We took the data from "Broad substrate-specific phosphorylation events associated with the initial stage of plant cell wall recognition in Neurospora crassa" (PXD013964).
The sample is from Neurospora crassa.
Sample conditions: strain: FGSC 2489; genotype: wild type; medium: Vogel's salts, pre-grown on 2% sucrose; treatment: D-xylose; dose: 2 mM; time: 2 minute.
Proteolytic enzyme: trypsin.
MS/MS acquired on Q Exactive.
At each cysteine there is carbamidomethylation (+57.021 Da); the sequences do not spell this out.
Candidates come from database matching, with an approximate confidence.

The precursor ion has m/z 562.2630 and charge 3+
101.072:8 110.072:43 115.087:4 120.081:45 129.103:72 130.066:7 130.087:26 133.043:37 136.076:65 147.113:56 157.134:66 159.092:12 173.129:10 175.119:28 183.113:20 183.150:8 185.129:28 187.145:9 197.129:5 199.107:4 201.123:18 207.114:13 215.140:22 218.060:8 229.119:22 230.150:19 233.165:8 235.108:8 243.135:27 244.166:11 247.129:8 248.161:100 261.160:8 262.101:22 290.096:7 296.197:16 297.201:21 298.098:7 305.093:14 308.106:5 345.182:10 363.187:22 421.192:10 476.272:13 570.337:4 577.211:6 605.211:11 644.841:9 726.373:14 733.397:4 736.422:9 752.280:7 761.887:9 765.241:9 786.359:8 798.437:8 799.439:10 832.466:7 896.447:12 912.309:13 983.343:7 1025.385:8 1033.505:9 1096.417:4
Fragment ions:
110.072  immonium H
120.081  immonium F
129.103  y1-18
130.087  y1-17
133.043  immonium C(cam)
136.076  immonium Y
147.113  y1
157.134  a2
185.129  b2
201.123  internal ID-28
218.060  internal CG
229.119  internal ID
230.150  y2-18
233.165  internal FI-28
248.161  y2
261.160  internal FI
298.098  internal HC
305.093  internal CGS
308.106  internal CF
345.182  y3-18
363.187  y3
421.192  internal CFI
476.272  y4
736.422  y6
786.359  y13^2
896.447  y7
1033.505  y8
1096.417  b9
Interpretation: LACGSYHCFIIDTK (prob. 99%)
Mods: only the fixed ones
Chemical formula: C74H113N19O22S2
Error: -4.6 ppm
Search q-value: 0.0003
Order taken from the database: C3-Y6